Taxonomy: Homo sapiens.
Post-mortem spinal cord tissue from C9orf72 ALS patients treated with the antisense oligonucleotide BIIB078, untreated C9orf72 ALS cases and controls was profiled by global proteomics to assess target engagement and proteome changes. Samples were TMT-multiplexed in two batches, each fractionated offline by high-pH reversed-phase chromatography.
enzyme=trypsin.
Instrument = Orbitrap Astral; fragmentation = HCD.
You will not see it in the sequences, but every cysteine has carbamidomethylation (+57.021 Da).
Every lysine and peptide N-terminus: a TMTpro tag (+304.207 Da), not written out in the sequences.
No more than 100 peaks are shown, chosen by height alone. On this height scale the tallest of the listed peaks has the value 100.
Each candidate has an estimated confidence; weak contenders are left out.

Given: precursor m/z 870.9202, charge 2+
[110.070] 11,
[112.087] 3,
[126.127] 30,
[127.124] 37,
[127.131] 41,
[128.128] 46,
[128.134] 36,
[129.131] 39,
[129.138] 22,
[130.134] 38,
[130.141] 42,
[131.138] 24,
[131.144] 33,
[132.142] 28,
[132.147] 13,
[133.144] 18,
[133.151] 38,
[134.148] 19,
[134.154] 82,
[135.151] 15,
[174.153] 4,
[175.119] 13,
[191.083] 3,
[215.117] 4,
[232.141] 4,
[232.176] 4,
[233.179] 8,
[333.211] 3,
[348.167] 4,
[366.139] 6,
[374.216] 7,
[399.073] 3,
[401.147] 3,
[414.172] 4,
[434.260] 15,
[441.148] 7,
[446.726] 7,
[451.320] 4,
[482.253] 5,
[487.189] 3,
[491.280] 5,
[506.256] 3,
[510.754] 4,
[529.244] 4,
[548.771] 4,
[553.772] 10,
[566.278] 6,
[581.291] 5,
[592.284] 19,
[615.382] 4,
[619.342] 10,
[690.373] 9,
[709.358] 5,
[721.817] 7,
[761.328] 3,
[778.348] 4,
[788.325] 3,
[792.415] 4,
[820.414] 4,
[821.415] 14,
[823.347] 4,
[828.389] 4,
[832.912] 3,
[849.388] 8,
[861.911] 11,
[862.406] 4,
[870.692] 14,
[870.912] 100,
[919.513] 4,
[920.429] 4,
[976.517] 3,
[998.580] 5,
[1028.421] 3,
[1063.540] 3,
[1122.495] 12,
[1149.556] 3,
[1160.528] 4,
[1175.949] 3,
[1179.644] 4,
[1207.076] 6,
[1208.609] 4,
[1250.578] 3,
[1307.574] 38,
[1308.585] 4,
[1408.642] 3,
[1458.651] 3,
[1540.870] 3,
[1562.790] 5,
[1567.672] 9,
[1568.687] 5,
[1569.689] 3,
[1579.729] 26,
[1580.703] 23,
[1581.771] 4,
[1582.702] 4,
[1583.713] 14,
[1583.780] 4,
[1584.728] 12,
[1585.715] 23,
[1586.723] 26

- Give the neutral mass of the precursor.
  Computed: 1739.826 Da. Method: (m/z − 1.00728) × 2.

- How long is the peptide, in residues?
  It has 15 residues.

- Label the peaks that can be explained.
  175.12 -> y1 +R, 374.22 -> y3 +AQ, 592.28 -> y5 +SM, 778.35 -> y7 +GE, 849.39 -> y8 +A, 920.43 -> y9 +A, 1122.50 -> y11 +AM, 1250.58 -> y13 +GA, 1307.57 -> y14 +G, 434.26 -> b1 +E, 491.28 -> b2 +G, 619.34 -> b4 +GA, 690.37 -> b5 +A, 821.42 -> b6 +M, 1149.56 -> b10, 761.33 -> y7-NH3, 861.91 -> parent-H2O^2+, 112.09 -> imm R-NH3, 126.13 -> tag reporter, 127.12 -> tag reporter, 127.13 -> tag reporter, 128.13 -> tag reporter, 128.13 -> tag reporter, 129.13 -> tag reporter, 129.14 -> tag reporter, 130.13 -> tag reporter, 130.14 -> tag reporter, 131.14 -> tag reporter, 131.14 -> tag reporter, 132.14 -> tag reporter, 132.15 -> tag reporter, 133.14 -> tag reporter, 133.15 -> tag reporter, 134.15 -> tag reporter, 134.15 -> tag reporter, 135.15 -> tag reporter, 862.41 -> parent-H2O^2+ iso1, 1308.59 -> y14 iso1

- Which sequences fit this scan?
  EGGAAMAAGESMAQR
Match confidence: 99%

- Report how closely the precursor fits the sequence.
  Theoretical m/z 870.9200; mass error +0.2 ppm.

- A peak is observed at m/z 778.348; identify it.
  The ion observed at m/z 778.348 is y7. It represents the last 7 residues (GESMAQR), charge 1+.

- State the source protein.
  Oligoribonuclease, mitochondrial (REXO2, Q9Y3B8), residues 28 to 42.